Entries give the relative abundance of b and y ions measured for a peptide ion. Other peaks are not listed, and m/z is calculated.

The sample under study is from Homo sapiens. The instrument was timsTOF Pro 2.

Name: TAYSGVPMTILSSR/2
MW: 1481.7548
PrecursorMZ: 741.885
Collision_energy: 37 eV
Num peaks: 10
336.155 70 b3
423.187 80 b4
462.267 56 y4
480.209 20 b5
676.399 28 y6
807.439 9 y7
904.492 100 y8
1003.560 86 y9
1060.582 22 y10
1147.614 46 y11

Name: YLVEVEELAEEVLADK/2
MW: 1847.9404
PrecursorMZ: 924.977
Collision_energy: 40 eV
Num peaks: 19
277.155 84 b2
333.177 75 y3
376.223 46 b3
446.261 75 y4
505.266 100 b4
604.334 64 b5
674.372 31 y6
733.377 59 b6
803.415 61 y7
862.419 66 b7
874.452 52 y8
975.503 42 b8
987.536 61 y9
1046.540 59 b9
1116.578 42 y10
1245.621 44 y11
1344.689 11 y12
1473.732 51 y13
1572.800 59 y14

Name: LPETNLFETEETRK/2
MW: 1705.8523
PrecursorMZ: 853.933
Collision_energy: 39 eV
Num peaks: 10
340.187 51 b3
404.262 32 y3
555.277 67 b5
668.361 42 b6
763.394 8 y6
815.430 67 b7
892.437 28 y7
944.472 39 b8
1039.505 100 y8
1152.589 39 y9

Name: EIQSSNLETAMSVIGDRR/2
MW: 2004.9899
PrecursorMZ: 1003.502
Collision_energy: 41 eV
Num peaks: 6
331.220 38 y2
616.353 10 y5
715.421 79 y6
901.426 100 b8
1004.531 30 y9
1635.812 26 y15

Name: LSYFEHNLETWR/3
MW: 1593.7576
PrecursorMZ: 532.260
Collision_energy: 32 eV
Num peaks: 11
478.241 62 y7(2+)
542.762 58 y8(2+)
591.289 53 y4
697.828 97 y10(2+)
704.373 81 y5
741.344 100 y11(2+)
818.416 55 y6
955.474 48 y7
1084.517 9 y8
1231.585 17 y9
1234.574 27 b10

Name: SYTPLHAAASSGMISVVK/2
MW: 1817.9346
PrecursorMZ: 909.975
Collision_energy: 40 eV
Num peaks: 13
345.250 23 y3
432.282 71 y4
562.287 73 b5
676.406 63 y6
699.346 100 b6
770.383 49 b7
820.460 32 y8
841.420 31 b8
907.492 38 y9
912.457 63 b9
978.529 25 y10
1120.603 51 y12
1257.662 34 y13

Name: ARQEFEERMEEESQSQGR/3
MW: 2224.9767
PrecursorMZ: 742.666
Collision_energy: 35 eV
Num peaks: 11
575.290 100 y5
653.796 54 b10(2+)
662.322 35 y6
733.320 51 y12(2+)
761.358 31 b6
782.838 58 b12(2+)
826.354 59 b13(2+)
871.376 63 y14(2+)
890.400 33 b7
920.407 6 y8
999.927 30 y16(2+)

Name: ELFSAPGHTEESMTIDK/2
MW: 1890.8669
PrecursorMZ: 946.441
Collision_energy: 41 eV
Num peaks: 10
476.271 72 y4
477.234 76 b4
548.271 100 b5
607.312 74 y5
645.324 71 b6
694.344 58 y6
823.387 24 y7
952.429 54 y8
1344.610 62 y12
1415.647 73 y13

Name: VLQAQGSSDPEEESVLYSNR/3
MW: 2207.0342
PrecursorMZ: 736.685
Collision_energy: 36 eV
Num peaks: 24
289.162 11 y2
341.218 51 b3
376.194 85 y3
376.208 36 y6(2+)
412.255 27 b4
539.257 100 y4
540.314 24 b5
597.336 51 b6
652.341 65 y5
661.815 26 y11(2+)
684.367 9 b7
719.328 26 y12(2+)
751.410 12 y6
762.844 33 y13(2+)
771.400 40 b8
838.442 47 y7
886.427 44 b9
934.419 33 y17(2+)
967.484 37 y8
983.479 22 b10
1096.527 8 y9
1112.522 27 b11
1241.564 35 b12
1457.639 17 b14

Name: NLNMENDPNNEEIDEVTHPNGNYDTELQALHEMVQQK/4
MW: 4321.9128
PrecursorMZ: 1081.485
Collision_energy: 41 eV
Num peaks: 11
342.177 73 b3
473.218 10 b4
602.260 67 b5
633.339 64 y5
716.303 100 b6
831.330 54 b7
1002.478 51 y17(2+)
1083.562 54 y9
1108.026 39 y19(2+)
1176.556 57 y20(2+)
1527.638 20 b13

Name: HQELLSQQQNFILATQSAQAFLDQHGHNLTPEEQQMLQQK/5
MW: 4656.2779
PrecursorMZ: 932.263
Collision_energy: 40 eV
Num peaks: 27
275.171 62 y2
395.167 23 b3
482.746 61 b8(2+)
508.251 57 b4
581.282 50 y9(2+)
603.797 100 b10(2+)
621.336 82 b5
629.808 59 y10(2+)
647.354 65 y5
677.331 32 b11(2+)
680.332 44 y11(2+)
708.367 54 b6
836.426 59 b7
890.936 44 y15(2+)
903.472 23 y7
964.485 39 b8
1092.543 33 b9
1137.550 60 y19(2+)
1161.557 46 y9
1206.586 54 b10
1211.084 63 y20(2+)
1246.603 30 y21(2+)
1258.610 51 y10
1310.632 43 y22(2+)
1353.655 35 b11
1504.220 56 y26(2+)
1539.739 38 y27(2+)